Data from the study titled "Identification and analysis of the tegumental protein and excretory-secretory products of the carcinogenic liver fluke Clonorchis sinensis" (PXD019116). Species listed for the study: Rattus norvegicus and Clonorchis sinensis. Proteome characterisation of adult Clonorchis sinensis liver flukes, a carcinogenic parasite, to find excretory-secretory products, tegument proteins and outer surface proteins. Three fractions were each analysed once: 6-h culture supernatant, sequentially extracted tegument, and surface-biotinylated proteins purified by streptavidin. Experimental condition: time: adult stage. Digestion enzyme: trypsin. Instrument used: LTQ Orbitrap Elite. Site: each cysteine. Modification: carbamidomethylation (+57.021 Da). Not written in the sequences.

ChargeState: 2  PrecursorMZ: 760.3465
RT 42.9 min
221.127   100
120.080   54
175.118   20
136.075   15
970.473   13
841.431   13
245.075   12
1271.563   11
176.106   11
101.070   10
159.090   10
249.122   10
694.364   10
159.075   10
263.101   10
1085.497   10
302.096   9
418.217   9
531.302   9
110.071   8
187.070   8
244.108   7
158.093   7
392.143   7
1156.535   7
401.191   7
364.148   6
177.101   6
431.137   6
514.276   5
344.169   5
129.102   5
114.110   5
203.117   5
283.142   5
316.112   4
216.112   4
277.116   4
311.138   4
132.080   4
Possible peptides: {"TFDADEFYLGWR": "99%"}
PTMs: none
Formula: C72H94N16O21
Theoretical neutral mass: 1518.6779 Da
Error: +0.3 ppm
Bonds covered: 9 of 11
Neutral mass: 1518.678 Da
Order taken from the database: T1-F2, G10-W11
Assigned peaks:
175.12: y1
418.22: y3
531.30: y4
694.36: y5
841.43: y6
970.47: y7
1085.50: y8
1156.54: y9
1271.56: y10
249.12: b2
364.15: b3
158.09: y1-NH3
344.17: y2-NH3
401.19: y3-NH3
514.28: y4-NH3
221.13: a2
159.08: int(DA-CO)
187.07: int(DA)
216.11: int(GW-CO)
244.11: int(GW)
245.08: int(DE)
263.10: int(FD)
277.12: int(EF)
283.14: int(FY-CO)
302.10: int(DAD)
311.14: int(FY)
316.11: int(ADE)
392.14: int(DEF)
431.14: int(DADE)
120.08: immonium F
136.08: immonium Y
159.09: immonium W